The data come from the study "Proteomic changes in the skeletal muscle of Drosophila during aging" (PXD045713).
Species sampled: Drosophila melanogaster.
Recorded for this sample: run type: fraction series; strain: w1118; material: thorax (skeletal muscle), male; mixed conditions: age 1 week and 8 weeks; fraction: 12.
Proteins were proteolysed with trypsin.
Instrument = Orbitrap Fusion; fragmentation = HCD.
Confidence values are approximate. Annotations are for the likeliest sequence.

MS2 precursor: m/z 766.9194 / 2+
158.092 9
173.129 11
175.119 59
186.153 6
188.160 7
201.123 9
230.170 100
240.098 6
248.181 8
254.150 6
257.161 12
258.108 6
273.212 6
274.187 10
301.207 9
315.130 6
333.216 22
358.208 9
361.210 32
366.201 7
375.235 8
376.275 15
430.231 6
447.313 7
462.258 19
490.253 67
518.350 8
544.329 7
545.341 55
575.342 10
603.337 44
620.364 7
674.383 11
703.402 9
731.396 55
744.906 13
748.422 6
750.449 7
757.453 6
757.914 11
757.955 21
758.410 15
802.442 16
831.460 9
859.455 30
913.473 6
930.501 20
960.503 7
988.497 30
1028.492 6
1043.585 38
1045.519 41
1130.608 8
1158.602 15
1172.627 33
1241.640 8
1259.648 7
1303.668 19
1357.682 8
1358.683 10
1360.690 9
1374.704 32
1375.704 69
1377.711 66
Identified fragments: 175.119 [y1 +R], 274.187 [y2 +V], 375.235 [y3 +T], 545.341 [y5 +GL], 674.383 [y6 +E], 802.442 [y7 +Q], 930.501 [y8 +Q], 1043.585 [y9 +L], 1172.627 [y10 +E], 361.210 [b1 +[TMT6plex]-M], 490.253 [b2 +E], 603.337 [b3 +L], 731.396 [b4 +Q], 859.455 [b5 +Q], 988.497 [b6 +E], 1045.519 [b7 +G], 1158.602 [b8 +L], 1259.648 [b9 +T], 158.092 [y1-NH3], 257.161 [y2-NH3], 358.208 [y3-NH3], 913.473 [y8-NH3], 1028.492 [b7-NH3], 1241.640 [b9-H2O], 333.216 [a1], 462.258 [a2], 575.342 [a3], 703.402 [a4], 831.460 [a5], 960.503 [a6], 1130.608 [a8], 757.914 [precursor-H2O²⁺], 758.410 [precursor-NH3²⁺], 173.129 [int. TV-CO], 201.123 [int. TV], 240.098 [int. QE-H2O], 258.108 [int. QE], 315.130 [int. QEG], 230.170 [whole tag]
Sequence: [TMT6plex]-MELQQEGLTVR (99%)
Elemental formula: C62[13C]4H114N17[15N]O21S
Error: +0.7 ppm
Backbone bonds with an ion: 10 of 10
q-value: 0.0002
From protein: Lipid droplet defective, isoform E (ldd, X2JG15)
Measured neutral mass: 1531.824 Da